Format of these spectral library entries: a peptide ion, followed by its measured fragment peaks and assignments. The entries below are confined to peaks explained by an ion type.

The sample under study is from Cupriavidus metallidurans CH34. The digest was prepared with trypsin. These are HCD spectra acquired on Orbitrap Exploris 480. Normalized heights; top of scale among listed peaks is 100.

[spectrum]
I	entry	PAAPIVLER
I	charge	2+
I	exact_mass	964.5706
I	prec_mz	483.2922
#M/Z | int % | label
102.055 | 7 | imm. E
112.087 | 2 | imm. R-NH3
141.102 | 53 | a2
158.092 | 4 | y1-NH3
169.097 | 100 | b2
175.119 | 28 | y1
183.149 | 14 | int(PI-CO)
211.144 | 10 | int(PI)
212.142 | 3 | a3
215.139 | 5 | int(LE-CO)
240.134 | 33 | b3
243.134 | 6 | int(LE)
282.181 | 3 | int(API)
287.135 | 2 | y2-NH3
304.162 | 2 | y2
310.213 | 7 | int(PIV)
337.188 | 2 | b4
363.730 | 13 | y6²⁺
400.219 | 3 | y3-NH3
417.245 | 7 | y3
423.296 | 2 | int(PIVL)
499.287 | 2 | y4-NH3
516.314 | 22 | y4
552.341 | 2 | int(PIVLE)
629.397 | 13 | y5
709.421 | 4 | y6-NH3
726.451 | 87 | y6
780.468 | 2 | y7-NH3
797.487 | 41 | y7
868.525 | 43 | y8
How sure: 0.99